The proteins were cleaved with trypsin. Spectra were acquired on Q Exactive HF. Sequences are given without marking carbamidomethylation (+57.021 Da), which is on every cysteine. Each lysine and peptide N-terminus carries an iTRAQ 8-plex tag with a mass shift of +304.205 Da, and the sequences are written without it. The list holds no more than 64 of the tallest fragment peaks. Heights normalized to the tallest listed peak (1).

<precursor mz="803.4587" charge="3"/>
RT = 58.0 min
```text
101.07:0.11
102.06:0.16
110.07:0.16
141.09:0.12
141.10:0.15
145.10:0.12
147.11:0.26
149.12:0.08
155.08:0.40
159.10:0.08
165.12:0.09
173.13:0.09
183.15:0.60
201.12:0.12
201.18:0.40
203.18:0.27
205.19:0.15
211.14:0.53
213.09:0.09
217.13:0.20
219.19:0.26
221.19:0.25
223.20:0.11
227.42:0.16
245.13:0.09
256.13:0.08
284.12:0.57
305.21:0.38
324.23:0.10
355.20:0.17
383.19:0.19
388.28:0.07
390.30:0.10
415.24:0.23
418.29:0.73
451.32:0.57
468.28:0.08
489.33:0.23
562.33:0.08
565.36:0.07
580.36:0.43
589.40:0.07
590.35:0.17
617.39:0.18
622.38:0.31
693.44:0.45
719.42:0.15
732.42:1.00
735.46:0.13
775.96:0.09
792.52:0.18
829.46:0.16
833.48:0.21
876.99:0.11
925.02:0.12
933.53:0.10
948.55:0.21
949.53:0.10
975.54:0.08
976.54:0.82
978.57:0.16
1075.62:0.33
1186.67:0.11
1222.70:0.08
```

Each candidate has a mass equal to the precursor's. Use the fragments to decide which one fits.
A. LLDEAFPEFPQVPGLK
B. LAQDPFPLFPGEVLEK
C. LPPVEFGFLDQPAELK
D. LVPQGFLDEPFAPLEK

LAQDPFPLFPGEVLEK, choice B. Totals of matched b and y ions: 2 for A, 14 for B, 3 for C and 4 for D.

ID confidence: 99%
Fragment annotation: 101.07 imm. Q | 102.06 imm. E | 284.12 int(PGE) | 305.21 cleaved tag | 390.30 a(1) | 418.29 b(1) | 451.32 y(1) | 489.33 b(2) | 580.36 y(2) | 589.40 a(3) | 617.39 b(3) | 693.44 y(3) | 732.42 b(4) | 792.52 y(4) | 829.46 b(5) | 948.55 a(6) | 976.54 b(6) | 978.57 y(6) | 1075.62 y(7) | 1186.67 b(8) | 1222.70 y(8)